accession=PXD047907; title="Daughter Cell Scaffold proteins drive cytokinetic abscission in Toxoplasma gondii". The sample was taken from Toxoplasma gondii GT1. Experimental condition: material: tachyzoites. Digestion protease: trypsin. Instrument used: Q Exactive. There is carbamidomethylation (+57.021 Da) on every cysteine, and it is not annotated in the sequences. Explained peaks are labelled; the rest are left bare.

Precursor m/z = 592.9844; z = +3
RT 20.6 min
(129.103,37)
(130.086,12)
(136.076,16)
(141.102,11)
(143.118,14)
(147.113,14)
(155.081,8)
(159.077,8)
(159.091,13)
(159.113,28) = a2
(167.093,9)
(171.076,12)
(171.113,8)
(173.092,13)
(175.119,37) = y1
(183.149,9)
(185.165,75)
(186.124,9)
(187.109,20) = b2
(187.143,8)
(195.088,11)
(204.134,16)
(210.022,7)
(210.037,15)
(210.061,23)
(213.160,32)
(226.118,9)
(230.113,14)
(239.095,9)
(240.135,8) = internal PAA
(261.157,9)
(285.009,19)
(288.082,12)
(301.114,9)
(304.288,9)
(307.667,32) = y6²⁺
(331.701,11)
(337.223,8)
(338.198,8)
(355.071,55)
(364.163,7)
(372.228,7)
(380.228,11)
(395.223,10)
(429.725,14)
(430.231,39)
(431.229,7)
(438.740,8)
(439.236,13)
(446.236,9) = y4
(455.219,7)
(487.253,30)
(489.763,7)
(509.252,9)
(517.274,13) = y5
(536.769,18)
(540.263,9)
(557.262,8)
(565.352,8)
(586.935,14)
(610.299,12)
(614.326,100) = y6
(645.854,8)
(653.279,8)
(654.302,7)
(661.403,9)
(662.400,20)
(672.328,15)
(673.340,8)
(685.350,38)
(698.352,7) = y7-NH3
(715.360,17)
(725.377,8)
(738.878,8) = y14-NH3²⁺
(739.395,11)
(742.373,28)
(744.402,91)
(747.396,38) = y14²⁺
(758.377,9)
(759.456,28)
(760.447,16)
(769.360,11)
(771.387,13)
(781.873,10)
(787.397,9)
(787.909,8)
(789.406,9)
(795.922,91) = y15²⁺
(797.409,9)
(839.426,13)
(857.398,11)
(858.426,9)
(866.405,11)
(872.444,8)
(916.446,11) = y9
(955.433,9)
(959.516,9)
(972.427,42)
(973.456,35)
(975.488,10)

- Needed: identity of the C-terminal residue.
  R, that is, arginine.

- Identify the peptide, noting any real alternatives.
  VSPPRPVQNSTPAAAER
Confidence: 99%